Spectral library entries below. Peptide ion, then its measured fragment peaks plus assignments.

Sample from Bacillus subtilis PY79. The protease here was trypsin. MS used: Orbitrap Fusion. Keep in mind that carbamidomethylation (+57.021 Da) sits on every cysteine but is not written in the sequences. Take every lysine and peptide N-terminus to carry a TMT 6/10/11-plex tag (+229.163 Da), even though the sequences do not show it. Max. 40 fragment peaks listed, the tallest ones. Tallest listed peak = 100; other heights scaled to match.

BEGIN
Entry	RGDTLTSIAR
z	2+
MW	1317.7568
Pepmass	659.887
# mz height Annotation
110.071 6
136.076 6
158.093 4 y1-NH3
175.119 26 y1
176.160 5
229.130 6 y2-NH3
230.171 18 intact tag
248.181 51
259.273 100
344.250 9
376.277 4
386.272 6 b1
437.255 4 b6++
480.771 10 b7++
523.315 4
541.295 6 b3-NH3
558.322 14 b3
572.312 6
637.875 9
642.347 5 b4-NH3
650.883 9 prec-H2O++
651.375 63 prec-NH3++
717.428 4
755.427 4 b5-NH3
761.455 21 y7
915.501 5 y9-H2O
925.502 5
933.504 14 y9
942.522 21 b7-H2O
943.506 6 b7-NH3
960.536 8 b7
1045.622 10 a8
1073.627 5 b8
1101.602 4
1116.661 11
1143.619 21
1161.645 11
1161.704 4
1162.671 5
1257.727 15
END
Probability correct: 99%